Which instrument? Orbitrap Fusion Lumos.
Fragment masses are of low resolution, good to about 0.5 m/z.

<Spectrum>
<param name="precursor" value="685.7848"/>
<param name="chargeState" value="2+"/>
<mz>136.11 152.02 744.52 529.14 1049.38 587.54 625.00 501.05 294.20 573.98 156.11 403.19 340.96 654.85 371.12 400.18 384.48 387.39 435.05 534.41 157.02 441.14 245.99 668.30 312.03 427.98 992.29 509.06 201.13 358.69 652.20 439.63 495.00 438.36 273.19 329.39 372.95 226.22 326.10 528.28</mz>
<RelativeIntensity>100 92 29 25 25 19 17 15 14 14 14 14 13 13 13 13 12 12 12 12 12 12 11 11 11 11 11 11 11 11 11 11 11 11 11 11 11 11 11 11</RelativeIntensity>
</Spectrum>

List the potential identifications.
GS(ph)PGFTPEDLDR (prob. 0.98)

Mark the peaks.
y6 (744.52), b6-H3PO4 (529.14), y9 (1049.38), a3 (294.20), y10^2+ (573.98), y3 (403.19), b5-H3PO4 (427.98), y8 (992.29), y6^2+ (372.95)

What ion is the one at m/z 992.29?
m/z 992.29: y8, the last 8 residues (FTPEDLDR), charge 1+.

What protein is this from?
Breast cancer anti-estrogen resistance protein 1 (Bcar1, Q61140), residues 571 to 582.

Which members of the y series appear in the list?
y3, y6, y8, y9 and y10.